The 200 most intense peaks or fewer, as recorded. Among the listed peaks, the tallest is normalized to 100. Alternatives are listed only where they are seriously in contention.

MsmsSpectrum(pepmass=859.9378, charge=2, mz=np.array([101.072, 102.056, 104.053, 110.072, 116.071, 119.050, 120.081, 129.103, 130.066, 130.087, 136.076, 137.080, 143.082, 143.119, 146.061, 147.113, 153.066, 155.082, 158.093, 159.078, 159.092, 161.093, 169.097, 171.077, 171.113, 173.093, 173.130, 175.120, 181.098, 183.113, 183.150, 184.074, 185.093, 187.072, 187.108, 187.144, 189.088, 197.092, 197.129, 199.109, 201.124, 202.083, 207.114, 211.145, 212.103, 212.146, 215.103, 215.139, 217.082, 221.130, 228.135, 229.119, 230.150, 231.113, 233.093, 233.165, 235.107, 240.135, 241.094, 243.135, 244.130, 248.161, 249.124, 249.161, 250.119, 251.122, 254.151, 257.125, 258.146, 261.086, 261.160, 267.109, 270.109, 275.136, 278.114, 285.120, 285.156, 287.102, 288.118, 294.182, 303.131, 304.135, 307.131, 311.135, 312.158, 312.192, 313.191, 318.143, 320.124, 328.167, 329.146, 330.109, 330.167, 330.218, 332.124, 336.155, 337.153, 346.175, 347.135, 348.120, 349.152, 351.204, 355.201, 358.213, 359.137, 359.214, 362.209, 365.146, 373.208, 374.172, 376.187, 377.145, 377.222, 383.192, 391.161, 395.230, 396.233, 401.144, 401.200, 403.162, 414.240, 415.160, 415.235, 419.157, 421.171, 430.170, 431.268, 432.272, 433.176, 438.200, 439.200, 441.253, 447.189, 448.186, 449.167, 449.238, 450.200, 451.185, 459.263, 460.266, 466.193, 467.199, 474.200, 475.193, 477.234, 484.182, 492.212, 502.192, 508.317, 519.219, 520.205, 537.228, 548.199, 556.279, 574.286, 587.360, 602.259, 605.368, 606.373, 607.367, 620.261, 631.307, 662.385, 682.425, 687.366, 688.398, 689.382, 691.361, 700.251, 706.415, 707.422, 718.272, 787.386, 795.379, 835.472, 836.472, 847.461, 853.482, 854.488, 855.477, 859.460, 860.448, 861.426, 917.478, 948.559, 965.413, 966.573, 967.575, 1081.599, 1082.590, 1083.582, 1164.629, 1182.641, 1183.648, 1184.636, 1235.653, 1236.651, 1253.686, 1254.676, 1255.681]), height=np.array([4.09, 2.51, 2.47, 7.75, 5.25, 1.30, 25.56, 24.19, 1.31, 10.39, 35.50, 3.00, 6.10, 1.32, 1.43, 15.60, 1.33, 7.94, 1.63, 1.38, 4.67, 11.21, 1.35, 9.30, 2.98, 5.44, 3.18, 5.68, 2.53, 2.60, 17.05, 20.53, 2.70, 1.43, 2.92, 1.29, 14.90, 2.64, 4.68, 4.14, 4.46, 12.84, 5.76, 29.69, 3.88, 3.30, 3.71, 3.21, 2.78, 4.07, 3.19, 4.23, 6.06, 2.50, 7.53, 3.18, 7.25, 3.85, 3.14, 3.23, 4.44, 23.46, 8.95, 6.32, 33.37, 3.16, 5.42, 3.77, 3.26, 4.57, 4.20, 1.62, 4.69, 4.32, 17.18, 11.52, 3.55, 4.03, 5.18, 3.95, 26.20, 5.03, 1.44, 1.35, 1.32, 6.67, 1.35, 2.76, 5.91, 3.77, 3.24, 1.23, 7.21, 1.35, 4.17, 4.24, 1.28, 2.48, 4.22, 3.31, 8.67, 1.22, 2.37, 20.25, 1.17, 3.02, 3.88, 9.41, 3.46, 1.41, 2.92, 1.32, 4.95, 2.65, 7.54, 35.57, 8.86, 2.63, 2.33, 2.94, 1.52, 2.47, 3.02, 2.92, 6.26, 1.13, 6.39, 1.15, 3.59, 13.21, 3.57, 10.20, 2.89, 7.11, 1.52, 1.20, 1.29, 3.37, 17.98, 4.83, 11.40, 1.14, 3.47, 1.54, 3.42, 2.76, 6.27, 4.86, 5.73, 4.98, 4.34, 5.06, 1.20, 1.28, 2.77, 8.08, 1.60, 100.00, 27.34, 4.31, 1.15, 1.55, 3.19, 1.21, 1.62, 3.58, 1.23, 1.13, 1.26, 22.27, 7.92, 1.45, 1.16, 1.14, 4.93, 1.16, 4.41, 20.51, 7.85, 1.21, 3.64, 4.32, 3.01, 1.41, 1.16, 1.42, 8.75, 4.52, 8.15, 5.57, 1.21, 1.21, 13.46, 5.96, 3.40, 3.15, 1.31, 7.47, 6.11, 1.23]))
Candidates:
1. TSNYATDIFTPLFTK (confidence 99%)
Modified residues: none
Elemental formula: C80H119N17O25
Error: +2.8 ppm
Explained intensity: 75%
Bonds covered: 13 of 14
From protein: Alanine--tRNA ligase (ALA1, Q7SHP9)
Organism: Neurospora crassa
Measured neutral mass: 1717.861 Da
Stretches of unproven order: T1-S2
Peak identities: 147.11: y1, 248.16: y2, 395.23: y3, 508.32: y4, 605.37: y5, 706.42: y6, 853.48: y7, 966.57: y8, 1081.60: y9, 1182.64: y10, 1253.69: y11, 189.09: b2, 303.13: b3, 466.19: b4, 537.23: b5, 129.10: y1-H2O, 130.09: y1-NH3, 230.15: y2-H2O, 377.22: y3-H2O, 587.36: y5-H2O, 688.40: y6-H2O, 689.38: y6-NH3, 835.47: y7-H2O, 948.56: y8-H2O, 1164.63: y10-H2O, 1235.65: y11-H2O, 171.08: b2-H2O, 285.12: b3-H2O, 448.19: b4-H2O, 449.17: b4-NH3, 519.22: b5-H2O, 520.21: b5-NH3, 620.26: b6-H2O, 161.09: a2, 275.14: a3, 438.20: a4, 155.08: internal AT-H2O, 171.11: internal TP-CO, 173.09: internal AT, 181.10: internal TP-H2O, 183.15: internal PL-CO, 184.07: internal SN-H2O, 199.11: internal TP, 201.12: internal DI-CO, 202.08: internal SN, 207.11: internal YA-CO, 211.15: internal PL, 217.08: internal TD, 221.13: internal FT-CO, 229.12: internal DI, 231.11: internal FT-H2O, 233.17: internal IF-CO, 235.11: internal YA, 249.12: internal FT, 250.12: internal NY-CO, 261.16: internal IF, 270.11: internal ATD-H2O, 278.11: internal NY, 288.12: internal ATD, 294.18: internal TPL-H2O, 312.16: internal TDI-H2O, 312.19: internal TPL, 318.14: internal YAT-H2O, 328.17: internal FTP-H2O, 330.17: internal TDI, 336.16: internal YAT, 346.18: internal FTP, 347.14: internal SNY-H2O, 349.15: internal NYA, 358.21: internal PLF, 362.21: internal IFT, 365.15: internal SNY, 376.19: internal DIF, 450.20: internal NYAT, 451.19: internal YATD, 459.26: internal IFTP, 477.23: internal TDIF, 120.08: imm(F), 136.08: imm(Y), 137.08: imm(Y) M+1, 212.15: internal PL M+1, 251.12: internal NY-CO M+1, 304.14: b3 M+1, 359.21: internal PLF M+1, 396.23: y3 M+1, 439.20: a4 M+1, 460.27: internal IFTP M+1, 467.20: b4 M+1, 606.37: y5 M+1, 707.42: y6 M+1, 836.47: y7-H2O M+1, 854.49: y7 M+1, 967.58: y8 M+1, 1183.65: y10 M+1, 1236.65: y11-H2O M+1

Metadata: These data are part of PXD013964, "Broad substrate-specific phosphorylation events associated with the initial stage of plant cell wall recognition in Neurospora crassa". Sample origin: Neurospora crassa. The sample: strain: FGSC 2489; genotype: wild type; medium: Vogel's salts, pre-grown on 2% sucrose; treatment: D-xylose; dose: 2 mM; time: 2 minute. Cleavage enzyme: trypsin. These spectra were measured on Q Exactive.